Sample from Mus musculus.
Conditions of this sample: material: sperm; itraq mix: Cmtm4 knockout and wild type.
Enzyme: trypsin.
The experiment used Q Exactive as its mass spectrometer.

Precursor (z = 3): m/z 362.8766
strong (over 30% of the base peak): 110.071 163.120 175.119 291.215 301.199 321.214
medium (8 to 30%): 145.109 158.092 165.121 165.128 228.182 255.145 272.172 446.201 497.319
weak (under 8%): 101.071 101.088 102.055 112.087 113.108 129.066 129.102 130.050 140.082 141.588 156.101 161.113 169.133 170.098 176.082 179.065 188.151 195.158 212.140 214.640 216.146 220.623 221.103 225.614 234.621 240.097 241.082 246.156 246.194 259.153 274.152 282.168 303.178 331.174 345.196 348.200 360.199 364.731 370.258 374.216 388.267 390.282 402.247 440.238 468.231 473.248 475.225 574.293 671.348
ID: (+144.10)-EGDPK(+144.10)PR 0.95
Modified residues: an iTRAQ 4-plex tag on the N-terminus and an iTRAQ 4-plex tag on K5
Calculated monoisotopic mass: 1085.6073 Da
Matched intensity: 29%
Bonds covered: 5 of 6
Protein: LRP chaperone MESD (Mesd, Q9ERE7)
Location: 203-209
Observed mass: 1085.608 Da
Order taken from the database: P4-K5
Annotated peaks: 102.055 immonium E, 112.087 immonium R-NH3, 145.109 cleaved tag, 158.092 y1-NH3, 175.119 y1, 246.156 a1, 255.145 y2-NH3, 272.172 y2, 274.152 b1, 303.178 a2, 321.214 y4²⁺, 331.174 b2, 446.201 b3